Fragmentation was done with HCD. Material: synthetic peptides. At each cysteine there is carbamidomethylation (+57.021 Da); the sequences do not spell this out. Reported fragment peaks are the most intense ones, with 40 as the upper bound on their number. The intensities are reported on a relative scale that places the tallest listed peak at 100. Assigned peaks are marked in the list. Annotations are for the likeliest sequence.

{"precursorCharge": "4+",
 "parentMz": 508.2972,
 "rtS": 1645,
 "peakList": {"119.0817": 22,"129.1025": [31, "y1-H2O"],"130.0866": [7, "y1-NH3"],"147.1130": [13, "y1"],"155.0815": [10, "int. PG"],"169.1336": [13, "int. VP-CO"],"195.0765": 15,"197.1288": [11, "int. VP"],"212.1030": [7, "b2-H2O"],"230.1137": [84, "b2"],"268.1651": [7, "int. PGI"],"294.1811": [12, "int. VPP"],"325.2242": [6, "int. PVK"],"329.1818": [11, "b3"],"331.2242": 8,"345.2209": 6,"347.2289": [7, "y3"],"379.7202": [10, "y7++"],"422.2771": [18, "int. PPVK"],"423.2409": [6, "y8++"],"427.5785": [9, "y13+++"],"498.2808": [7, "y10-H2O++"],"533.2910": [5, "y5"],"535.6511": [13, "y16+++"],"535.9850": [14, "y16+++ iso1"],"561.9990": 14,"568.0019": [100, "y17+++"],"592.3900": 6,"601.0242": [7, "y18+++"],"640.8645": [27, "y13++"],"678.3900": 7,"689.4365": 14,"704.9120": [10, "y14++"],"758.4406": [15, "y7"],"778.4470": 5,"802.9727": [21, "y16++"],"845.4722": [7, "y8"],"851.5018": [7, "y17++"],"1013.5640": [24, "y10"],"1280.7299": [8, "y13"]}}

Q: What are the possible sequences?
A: TQVPPVKPGIPASPKADTVK (near certain, 99%)

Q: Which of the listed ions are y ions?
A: y1, y3, y5, y7, y8, y10, y13, y14, y16, y17 and y18.

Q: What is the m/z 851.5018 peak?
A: At m/z 851.5018 the ion is y17++, which denotes the last 17 residues (PPVKPGIPASPKADTVK), charge 2+.

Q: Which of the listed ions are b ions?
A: b2 and b3.

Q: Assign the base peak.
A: That's y17+++ at m/z 568.0019, in other words the last 17 residues (PPVKPGIPASPKADTVK), charge 3+.